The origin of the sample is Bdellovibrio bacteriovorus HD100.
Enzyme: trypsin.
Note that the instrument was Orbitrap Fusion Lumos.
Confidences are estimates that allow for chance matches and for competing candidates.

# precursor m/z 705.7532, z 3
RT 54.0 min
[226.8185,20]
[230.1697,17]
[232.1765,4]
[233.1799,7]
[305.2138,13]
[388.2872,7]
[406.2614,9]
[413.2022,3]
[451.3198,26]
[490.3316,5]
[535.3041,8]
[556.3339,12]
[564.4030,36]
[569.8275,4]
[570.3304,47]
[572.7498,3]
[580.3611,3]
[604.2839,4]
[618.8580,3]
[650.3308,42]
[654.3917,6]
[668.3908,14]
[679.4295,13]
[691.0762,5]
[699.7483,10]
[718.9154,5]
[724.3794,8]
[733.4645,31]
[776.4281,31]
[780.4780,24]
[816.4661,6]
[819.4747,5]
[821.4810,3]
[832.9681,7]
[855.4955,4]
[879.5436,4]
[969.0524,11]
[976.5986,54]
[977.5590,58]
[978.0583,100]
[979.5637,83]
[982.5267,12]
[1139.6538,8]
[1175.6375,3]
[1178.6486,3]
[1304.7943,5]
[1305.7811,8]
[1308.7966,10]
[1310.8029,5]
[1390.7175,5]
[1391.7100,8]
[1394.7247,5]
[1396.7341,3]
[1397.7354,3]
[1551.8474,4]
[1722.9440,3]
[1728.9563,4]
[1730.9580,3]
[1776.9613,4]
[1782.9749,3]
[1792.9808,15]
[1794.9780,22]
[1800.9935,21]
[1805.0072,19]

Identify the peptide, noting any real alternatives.
(+304.21)-TEDGK(+304.21)PVTDLK(+304.21), 99%

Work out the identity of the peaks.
{"305.2138": "intact tag", "406.2614": "b1", "413.2022": "PVTD internal", "451.3198": "y1", "490.3316": "GK(+304.21) internal", "535.3041": "b2", "564.4030": "y2", "570.3304": "b5^2+", "618.8580": "b6^2+", "650.3308": "b3", "668.3908": "b7^2+", "679.4295": "y3", "699.7483": "parent-H2O^3+", "718.9154": "b8^2+", "733.4645": "y8^2+", "776.4281": "b9^2+", "780.4780": "y4", "832.9681": "b10^2+", "855.4955": "y10^2+", "879.5436": "y5", "976.5986": "y6", "1139.6538": "b5", "1551.8474": "b9"}

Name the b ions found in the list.
b1, b2, b3, b5, b6, b7, b8, b9 and b10.

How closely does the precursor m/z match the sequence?
The computed m/z is 705.7541; the error is therefore -1.3 ppm.

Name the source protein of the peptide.
Peptide chain release factor 3 (prfC, Q6ML87), residues 482 to 492.